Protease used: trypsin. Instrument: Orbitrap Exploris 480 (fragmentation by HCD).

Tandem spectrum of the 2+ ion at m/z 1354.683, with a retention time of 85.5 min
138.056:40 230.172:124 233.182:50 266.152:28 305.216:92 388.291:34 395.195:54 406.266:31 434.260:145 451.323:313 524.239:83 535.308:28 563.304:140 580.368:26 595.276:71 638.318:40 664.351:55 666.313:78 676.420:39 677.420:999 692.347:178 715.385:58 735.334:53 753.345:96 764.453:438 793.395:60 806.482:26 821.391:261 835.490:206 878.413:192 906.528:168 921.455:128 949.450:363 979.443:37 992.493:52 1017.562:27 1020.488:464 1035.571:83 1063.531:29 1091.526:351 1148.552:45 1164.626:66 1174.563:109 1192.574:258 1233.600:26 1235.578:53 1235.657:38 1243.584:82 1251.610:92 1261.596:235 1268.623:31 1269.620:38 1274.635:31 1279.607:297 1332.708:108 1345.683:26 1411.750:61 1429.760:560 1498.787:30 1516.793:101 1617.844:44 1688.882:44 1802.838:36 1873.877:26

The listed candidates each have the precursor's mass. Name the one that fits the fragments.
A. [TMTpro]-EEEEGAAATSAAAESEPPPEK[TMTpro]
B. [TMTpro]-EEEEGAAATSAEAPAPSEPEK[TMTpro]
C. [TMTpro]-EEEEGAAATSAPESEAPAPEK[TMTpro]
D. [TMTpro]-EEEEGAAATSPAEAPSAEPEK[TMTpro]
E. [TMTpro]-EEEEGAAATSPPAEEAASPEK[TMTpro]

E: [TMTpro]-EEEEGAAATSPPAEEAASPEK[TMTpro].

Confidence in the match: 99%
Matched peaks:
266.15 → internal-PPA
305.22 → whole tag
395.20 → internal-PPAE
406.27 → a1
434.26 → b1
451.32 → y1
524.24 → internal-PPAEE
535.31 → a2
563.30 → b2
580.37 → y2
595.28 → internal-PPAEEA
664.35 → a3
677.42 → y3
692.35 → b3
715.39 → y11(2+)
764.45 → y4
793.40 → a4
821.39 → b4
835.49 → y5
878.41 → b5
906.53 → y6
921.46 → a6
949.45 → b6
992.49 → a7
1017.56 → y7-H2O
1020.49 → b7
1035.57 → y7
1063.53 → a8
1091.53 → b8
1164.63 → y8
1174.56 → b9-H2O
1192.57 → b9
1235.66 → y9
1251.61 → a10
1261.60 → b10-H2O
1279.61 → b10
1332.71 → y10
1345.68 → p-H2O(2+)
1411.75 → y11-H2O
1429.76 → y11
1498.79 → y12-H2O
1516.79 → y12
1617.84 → y13
1688.88 → y14
1802.84 → b15
1873.88 → b16